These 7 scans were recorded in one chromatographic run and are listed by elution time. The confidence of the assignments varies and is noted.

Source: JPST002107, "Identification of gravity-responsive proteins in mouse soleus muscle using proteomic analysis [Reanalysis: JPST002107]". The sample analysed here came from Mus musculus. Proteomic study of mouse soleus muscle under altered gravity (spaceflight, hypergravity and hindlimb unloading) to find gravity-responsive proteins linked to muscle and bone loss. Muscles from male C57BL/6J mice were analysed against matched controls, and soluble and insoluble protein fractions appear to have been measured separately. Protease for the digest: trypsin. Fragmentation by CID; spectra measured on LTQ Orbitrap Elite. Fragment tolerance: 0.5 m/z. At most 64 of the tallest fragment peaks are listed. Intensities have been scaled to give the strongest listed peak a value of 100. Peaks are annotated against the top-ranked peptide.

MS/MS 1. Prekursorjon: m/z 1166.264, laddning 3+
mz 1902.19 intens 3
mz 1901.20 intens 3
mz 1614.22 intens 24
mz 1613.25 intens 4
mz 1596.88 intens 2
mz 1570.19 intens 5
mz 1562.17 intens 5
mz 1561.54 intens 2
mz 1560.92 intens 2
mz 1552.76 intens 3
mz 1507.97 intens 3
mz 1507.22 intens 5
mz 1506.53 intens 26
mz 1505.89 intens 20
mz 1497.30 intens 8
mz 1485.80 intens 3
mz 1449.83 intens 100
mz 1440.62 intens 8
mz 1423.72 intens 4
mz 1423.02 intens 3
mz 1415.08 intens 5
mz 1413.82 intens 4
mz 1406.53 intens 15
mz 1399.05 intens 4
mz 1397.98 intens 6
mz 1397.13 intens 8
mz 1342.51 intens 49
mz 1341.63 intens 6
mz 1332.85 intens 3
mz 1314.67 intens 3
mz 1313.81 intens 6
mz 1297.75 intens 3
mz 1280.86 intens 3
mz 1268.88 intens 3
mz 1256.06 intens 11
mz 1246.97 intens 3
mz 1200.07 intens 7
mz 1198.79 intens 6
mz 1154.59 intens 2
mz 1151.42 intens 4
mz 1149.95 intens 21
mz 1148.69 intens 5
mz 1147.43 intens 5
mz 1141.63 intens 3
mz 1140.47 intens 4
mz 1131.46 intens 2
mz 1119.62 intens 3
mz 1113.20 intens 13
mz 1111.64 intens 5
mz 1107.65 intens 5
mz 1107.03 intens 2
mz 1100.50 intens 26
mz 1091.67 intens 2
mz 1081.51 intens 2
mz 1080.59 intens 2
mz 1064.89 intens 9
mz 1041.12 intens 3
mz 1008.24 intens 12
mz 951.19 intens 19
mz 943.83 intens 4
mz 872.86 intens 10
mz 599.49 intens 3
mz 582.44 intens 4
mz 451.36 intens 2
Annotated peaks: 1080.59 is y9, 1413.82 is y12 +TMT, 872.86 is y15^2 +N(deam)TD, 951.19 is y17^2 +GV, 1008.24 is y18^2 +D, 1064.89 is y19^2 +I, 1100.50 is y20^2 +A, 1256.06 is y23^2 +LVV, 1313.81 is y24^2 +D, 1342.51 is y25^2 +G, 1406.53 is y26^2 +Q, 1449.83 is y27^2 +S, 1506.53 is y28^2 +L, 1614.22 is y30^2 +SQ, 599.49 is b6, 1198.79 is b12, 1297.75 is b13 +V, 1596.88 is b16 +AID, 1497.30 is y28-H2O^2, 1081.51 is b11-H2O, 1149.95 is y21^2 or b23-H2O^2
Candidate sequences:
1. AAQSQLSQGDLVVAIDGVN(deam)TDTMTHLEAQNKIK [leaning, 80%]
2. AAQSQLSQGDLVVAIDGVNTDTMTHLEAQN(deam)KIK [doubtful, 10%]
Localization is not certain.
Protein's organism: Mus musculus
Measured neutral mass: 3495.770 Da

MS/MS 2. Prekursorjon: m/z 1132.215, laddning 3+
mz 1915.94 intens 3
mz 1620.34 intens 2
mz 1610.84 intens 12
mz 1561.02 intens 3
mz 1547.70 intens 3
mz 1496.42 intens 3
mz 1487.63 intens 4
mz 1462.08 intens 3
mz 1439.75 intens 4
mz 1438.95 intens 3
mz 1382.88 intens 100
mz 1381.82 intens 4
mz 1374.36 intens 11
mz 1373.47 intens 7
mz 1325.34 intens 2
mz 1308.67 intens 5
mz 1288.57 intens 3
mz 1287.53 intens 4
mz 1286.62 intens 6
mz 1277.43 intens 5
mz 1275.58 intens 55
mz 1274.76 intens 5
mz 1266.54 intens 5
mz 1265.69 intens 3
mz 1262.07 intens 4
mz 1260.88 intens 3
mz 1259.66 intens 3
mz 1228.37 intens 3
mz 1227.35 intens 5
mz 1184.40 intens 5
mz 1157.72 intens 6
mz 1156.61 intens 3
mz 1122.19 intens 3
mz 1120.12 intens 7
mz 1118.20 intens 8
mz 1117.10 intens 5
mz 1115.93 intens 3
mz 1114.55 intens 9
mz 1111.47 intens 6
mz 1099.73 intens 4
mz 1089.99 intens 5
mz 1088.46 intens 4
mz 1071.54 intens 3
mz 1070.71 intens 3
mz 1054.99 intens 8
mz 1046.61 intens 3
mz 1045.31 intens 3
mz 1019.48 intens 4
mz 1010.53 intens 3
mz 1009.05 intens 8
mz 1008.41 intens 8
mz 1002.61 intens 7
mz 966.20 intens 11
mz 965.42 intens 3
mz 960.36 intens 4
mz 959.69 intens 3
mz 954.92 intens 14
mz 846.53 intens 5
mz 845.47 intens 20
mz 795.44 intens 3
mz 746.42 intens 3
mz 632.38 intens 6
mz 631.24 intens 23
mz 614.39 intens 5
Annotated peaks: 746.42 is y7, 845.47 is y8 +V, 1088.46 is y10 +QD, 954.92 is y17^2, 1019.48 is y18^2 +E, 1054.99 is y19^2 +A, 1262.07 is y22^2 +REE, 966.20 is y25^3 +MLQ, 631.24 is b5, 1157.72 is b9, 1286.62 is b10 +E, 1002.61 is b17^2, 1275.58 is b21^2, 1325.34 is b22^2 +V, 1610.84 is b28^2, 795.44 is y14-H2O^2, 1382.88 is y24^2 or b23^2, 632.38 is b5 M+1, 846.53 is y8 M+1, 1287.53 is b10 M+1
Candidate sequences:
1. LQEEMLQREEAESTLQ(deam)SFRQDVDNASLAR [tentative, 50%]
2. LQEEMLQREEAESTLQSFRQ(deam)DVDNASLAR [doubtful, 30%]
3. LQ(deam)EEMLQREEAESTLQSFRQDVDNASLAR [doubtful, 5%]
4. something unlisted [doubtful, 15%]
Localization is not certain.
Protein's organism: Mus musculus
Measured neutral mass: 3393.623 Da

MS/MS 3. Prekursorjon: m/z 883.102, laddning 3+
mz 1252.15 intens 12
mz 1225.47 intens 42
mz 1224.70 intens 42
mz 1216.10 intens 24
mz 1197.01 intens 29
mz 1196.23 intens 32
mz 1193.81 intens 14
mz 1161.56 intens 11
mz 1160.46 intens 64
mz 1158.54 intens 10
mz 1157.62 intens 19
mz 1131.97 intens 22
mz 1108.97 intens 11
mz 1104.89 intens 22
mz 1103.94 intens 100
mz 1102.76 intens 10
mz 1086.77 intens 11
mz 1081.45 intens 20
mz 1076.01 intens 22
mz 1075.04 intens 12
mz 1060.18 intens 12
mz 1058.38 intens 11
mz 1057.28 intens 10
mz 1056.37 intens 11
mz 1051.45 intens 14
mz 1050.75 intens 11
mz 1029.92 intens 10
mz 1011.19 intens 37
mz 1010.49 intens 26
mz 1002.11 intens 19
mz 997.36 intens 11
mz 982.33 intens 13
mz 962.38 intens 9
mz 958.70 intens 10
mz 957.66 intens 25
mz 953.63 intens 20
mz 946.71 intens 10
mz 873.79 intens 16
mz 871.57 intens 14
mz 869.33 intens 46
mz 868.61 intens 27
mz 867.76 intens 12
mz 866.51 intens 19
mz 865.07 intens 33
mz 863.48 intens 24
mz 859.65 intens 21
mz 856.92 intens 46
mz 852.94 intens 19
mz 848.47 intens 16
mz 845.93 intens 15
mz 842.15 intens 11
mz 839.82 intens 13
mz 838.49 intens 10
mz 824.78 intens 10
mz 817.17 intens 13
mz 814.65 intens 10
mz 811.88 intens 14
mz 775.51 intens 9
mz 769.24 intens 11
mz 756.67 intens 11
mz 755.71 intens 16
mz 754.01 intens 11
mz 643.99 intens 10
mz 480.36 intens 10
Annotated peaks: 480.36 is y4, 1056.37 is y8, 1157.62 is y9 +T, 643.99 is y10^2 +E, 845.93 is y13^2 +YQL, 1010.49 is y16^2 +DTL, 1103.94 is y17^2 +W, 1160.46 is y18^2 +L, 1224.70 is y19^2 +E, 957.66 is b8, 946.71 is b15^2, 958.70 is b8 M+1, 1158.54 is y9 M+1
Candidate sequences:
1. AKELWDTLYQLETDK(cam)FEFGEK [tentative, 45%]
2. AKELWDTLYQLETD(cam)KFEFGEK [doubtful, 25%]
3. something unlisted [doubtful, 30%]
Localization is not certain.
Measured neutral mass: 2646.284 Da

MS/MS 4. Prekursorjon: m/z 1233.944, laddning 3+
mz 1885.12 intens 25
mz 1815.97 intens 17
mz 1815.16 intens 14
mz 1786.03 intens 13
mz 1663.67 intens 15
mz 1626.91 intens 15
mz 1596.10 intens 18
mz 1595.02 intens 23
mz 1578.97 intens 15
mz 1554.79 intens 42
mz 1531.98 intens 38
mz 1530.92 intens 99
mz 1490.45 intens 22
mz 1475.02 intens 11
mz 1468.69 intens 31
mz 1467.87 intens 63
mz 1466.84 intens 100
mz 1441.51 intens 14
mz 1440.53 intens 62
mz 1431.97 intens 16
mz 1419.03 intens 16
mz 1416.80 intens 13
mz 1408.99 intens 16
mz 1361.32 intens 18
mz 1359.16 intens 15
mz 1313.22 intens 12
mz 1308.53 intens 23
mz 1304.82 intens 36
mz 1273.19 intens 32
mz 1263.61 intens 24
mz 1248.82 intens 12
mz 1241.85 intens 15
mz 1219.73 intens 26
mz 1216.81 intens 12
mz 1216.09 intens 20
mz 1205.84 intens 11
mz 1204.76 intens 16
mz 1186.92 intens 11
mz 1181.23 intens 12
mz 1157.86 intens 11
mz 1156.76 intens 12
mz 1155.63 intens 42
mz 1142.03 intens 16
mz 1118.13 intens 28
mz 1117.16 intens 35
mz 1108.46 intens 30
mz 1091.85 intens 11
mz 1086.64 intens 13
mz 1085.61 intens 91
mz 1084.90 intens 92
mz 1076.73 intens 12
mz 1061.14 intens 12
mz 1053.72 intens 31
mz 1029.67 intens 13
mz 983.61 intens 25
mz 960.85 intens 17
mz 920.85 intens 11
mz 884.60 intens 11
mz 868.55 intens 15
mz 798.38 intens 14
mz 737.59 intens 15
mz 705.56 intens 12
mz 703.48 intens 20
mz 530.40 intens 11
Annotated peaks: 737.59 is y6, 868.55 is y7 +M, 983.61 is y8 +D, 1155.63 is y10 +AT, 1466.84 is y13 +PTL, 1815.97 is y16 +GYQ(deam), 1085.61 is y20^2, 1142.03 is y21^2 +I, 1248.82 is y23^2 +GR, 1440.53 is y27^2, 1490.45 is y28^2 +V, 1554.79 is y29^2 +E, 1626.91 is y31^2 +GS, 1204.76 is b12, 1530.92 is b15 +GRI, 1786.03 is b18 +PSA, 1885.12 is b19 +V, 1216.81 is b24^2, 1273.19 is b25^2 +L, 1416.80 is b28^2 +ATD, 1076.73 is y20-H2O^2, 1431.97 is y27-H2O^2, 703.48 is b7-H2O, 884.60 is b18-H2O^2, 1156.76 is y10 M+1, 1205.84 is b12 M+1, 1467.87 is y13 M+1, 1531.98 is b15 M+1
Candidate sequences:
1. FTQAGSEVSALLGRIPSAVGYQ(deam)PTLATDMGTM(ox)QER [leaning, 70%]
2. FTQAGSEVSALLGRIPSAVGYQ(deam)PTLATDM(ox)GTMQER [doubtful, 10%]
3. something unlisted [doubtful, 20%]
Localization is not certain.
Measured neutral mass: 3698.810 Da

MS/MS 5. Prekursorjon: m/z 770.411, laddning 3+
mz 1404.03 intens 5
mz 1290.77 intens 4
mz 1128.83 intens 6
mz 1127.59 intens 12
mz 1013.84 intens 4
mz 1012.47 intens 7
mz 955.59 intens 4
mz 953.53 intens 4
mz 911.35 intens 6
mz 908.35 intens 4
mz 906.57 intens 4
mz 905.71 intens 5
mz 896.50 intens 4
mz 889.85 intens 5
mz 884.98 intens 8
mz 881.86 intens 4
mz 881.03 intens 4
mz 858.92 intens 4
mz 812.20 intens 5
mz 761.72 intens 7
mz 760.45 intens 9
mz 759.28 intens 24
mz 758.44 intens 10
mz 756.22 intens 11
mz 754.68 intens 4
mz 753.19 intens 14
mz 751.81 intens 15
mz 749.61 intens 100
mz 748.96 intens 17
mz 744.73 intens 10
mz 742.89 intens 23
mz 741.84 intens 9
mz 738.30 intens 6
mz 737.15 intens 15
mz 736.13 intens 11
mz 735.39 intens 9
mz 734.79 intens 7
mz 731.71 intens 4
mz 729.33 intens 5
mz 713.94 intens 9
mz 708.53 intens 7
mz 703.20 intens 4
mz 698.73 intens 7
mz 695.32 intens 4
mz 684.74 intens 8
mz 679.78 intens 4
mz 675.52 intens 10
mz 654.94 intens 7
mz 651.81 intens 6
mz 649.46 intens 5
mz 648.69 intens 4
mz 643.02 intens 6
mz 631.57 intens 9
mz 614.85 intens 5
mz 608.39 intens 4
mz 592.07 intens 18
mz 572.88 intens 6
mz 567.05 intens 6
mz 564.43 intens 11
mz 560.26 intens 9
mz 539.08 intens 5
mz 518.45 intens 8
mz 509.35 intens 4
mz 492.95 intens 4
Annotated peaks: 518.45 is y4, 631.57 is y5 +I, 592.07 is y9^2, 649.46 is y10^2 +D, 675.52 is y17^3, 713.94 is y18^3 +D, 1127.59 is b10, 564.43 is b10^2, 1290.77 is b11 +Y, 896.50 is b15^2, 509.35 is b5-H2O
Candidate sequences:
1. (cam)-LDLAGRDLTDYLM(ox)KILTER [tentative, 55%]
2. LD(cam)LAGRDLTDYLM(ox)KILTER [doubtful, 10%]
3. something unlisted [doubtful, 35%]
Localization is not certain.
Measured neutral mass: 2308.211 Da

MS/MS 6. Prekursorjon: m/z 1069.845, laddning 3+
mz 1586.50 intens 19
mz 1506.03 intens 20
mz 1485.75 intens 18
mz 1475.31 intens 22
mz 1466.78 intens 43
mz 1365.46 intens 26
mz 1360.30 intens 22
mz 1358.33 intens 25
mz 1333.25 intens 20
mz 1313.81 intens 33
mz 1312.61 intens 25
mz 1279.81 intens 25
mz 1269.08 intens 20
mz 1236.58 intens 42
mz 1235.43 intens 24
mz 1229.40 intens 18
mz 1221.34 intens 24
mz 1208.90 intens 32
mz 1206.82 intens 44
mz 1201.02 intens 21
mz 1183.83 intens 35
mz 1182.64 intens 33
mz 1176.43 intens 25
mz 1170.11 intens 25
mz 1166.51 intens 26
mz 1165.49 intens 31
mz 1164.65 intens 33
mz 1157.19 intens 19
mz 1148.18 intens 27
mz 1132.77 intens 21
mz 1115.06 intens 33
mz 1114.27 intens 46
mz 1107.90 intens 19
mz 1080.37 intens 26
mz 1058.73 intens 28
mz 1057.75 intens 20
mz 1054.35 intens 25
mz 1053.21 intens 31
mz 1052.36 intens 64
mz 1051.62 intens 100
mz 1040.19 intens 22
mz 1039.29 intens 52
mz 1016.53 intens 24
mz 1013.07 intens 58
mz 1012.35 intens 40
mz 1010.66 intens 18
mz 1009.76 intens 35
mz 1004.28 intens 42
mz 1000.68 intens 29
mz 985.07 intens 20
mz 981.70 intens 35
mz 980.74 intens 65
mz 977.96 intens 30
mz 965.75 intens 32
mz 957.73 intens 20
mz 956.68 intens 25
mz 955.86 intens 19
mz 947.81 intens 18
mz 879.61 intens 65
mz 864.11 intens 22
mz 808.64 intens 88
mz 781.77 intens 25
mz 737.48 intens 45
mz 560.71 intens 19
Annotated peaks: 737.48 is y7, 808.64 is y8 +A, 879.61 is y9 +A, 980.74 is y10 +T, 1051.62 is y11 +A, 1182.64 is y12 +M, 965.75 is y18^2, 1269.08 is y23^2, 1201.02 is b20^2, 1279.81 is b22^2 +AS, 1466.78 is b26^2, 956.68 is y18-H2O^2, 981.70 is y10 M+1
Candidate sequences:
1. DIK(cm)EKLC(cam)YVALDFENEMATAASSSSLEK [doubtful, 20%]
2. DIKEK(cm)LC(cam)YVALDFENEMATAASSSSLEK [doubtful, 20%]
3. something unlisted [tentative, 60%]
Localization is not certain.
Measured neutral mass: 3206.513 Da

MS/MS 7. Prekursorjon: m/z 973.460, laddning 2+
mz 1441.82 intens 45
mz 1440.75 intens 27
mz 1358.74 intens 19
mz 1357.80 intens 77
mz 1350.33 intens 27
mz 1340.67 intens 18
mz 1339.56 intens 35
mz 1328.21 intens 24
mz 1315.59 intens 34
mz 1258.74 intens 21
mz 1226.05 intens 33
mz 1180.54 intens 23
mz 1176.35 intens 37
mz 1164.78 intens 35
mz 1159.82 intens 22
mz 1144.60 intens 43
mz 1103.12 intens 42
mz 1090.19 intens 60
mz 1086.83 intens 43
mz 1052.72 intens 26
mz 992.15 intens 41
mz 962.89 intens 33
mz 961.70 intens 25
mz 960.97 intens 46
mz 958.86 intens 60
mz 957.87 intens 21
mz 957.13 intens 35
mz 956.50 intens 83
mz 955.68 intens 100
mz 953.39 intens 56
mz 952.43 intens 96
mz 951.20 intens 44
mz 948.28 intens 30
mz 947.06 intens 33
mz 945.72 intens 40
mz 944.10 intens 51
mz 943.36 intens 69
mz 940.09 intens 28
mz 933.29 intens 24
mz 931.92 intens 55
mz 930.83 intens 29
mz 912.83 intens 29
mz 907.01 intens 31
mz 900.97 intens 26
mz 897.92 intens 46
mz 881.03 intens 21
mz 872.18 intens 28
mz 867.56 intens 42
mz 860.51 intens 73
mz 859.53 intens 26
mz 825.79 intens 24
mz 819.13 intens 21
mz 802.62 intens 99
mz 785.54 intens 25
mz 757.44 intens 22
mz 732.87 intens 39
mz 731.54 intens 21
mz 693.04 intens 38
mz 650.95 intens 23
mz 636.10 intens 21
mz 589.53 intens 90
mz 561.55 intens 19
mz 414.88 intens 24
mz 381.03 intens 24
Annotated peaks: 731.54 is b7, 785.54 is y7-H2O
Candidate sequences:
1. GNAMVEEGHFAAEDVKAK(carb) [doubtful, 15%]
2. IMLFTNEDDPHGRDSAK [doubtful, 15%]
3. something unlisted [leaning, 70%]
Measured neutral mass: 1944.905 Da